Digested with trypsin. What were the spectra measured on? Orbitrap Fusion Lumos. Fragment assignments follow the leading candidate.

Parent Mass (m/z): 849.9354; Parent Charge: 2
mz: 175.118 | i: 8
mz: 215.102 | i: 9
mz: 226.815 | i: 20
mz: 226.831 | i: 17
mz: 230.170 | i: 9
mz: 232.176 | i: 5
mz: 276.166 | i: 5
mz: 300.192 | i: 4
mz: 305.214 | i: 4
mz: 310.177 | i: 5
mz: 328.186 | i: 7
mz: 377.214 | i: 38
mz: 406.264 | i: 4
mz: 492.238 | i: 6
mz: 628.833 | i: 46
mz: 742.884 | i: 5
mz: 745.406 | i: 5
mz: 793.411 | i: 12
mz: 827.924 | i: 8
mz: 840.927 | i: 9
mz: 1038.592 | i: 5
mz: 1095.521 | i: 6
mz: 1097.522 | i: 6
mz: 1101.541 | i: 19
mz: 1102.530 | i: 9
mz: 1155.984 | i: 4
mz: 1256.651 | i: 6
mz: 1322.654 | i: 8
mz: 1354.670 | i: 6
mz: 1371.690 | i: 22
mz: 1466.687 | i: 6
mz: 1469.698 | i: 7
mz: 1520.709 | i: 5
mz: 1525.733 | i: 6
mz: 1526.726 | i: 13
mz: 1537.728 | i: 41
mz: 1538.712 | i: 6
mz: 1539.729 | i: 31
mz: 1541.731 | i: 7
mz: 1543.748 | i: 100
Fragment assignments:
- 628.833: y8++
- 377.214: y3
- 1371.690: y9
- 793.411: y11++
- 215.102: b2
- 840.927: precursor-H2O++
- 175.118: y1
- 1322.654: b9
- 328.186: b3
- 1256.651: y8
- 492.238: y4
- 310.177: b3-H2O
- 276.166: y2
- 742.884: y10++
- 1038.592: y6
- 300.192: a3
- 305.214: cleaved tag
Peptide matches:
  (ac)-ATIDSMNK(tmtpro)DTTR (confidence 99%)
Formula: C63[13C]7H120N18[15N]2O26S | Calculated mass: 1697.8579 Da | Precursor error: -1.0 ppm | Bond coverage: 9 of 11